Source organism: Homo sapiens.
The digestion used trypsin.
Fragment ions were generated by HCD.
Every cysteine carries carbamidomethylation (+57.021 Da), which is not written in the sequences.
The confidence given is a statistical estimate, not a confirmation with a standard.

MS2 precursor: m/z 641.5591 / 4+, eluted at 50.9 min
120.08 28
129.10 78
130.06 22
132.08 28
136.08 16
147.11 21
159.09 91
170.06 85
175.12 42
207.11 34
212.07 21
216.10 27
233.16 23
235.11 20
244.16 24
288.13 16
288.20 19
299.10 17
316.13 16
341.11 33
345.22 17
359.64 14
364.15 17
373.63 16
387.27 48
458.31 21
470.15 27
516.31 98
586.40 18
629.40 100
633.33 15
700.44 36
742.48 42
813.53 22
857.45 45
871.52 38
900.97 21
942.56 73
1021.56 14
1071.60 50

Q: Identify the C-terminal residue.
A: Arginine, i.e. R.

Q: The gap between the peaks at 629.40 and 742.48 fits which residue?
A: The residue matching the gap of 113.08 is leucine or isoleucine (L/I), residue mass 113.08.

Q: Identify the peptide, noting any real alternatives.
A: WEYM(ox)HSPSENSKEAEILEVLR (prob. 0.99)

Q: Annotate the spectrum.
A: y1 175.12 | y2 288.20 | y3 387.27 | y4 516.31 | y5 629.40 | y6 742.48 | y7 871.52 | y8 942.56 | y9 1071.60 | y15^2+ 857.45 | y16^2+ 900.97 | b2 316.13 | a2 288.13 | imm. Y 136.08 | imm. W 159.09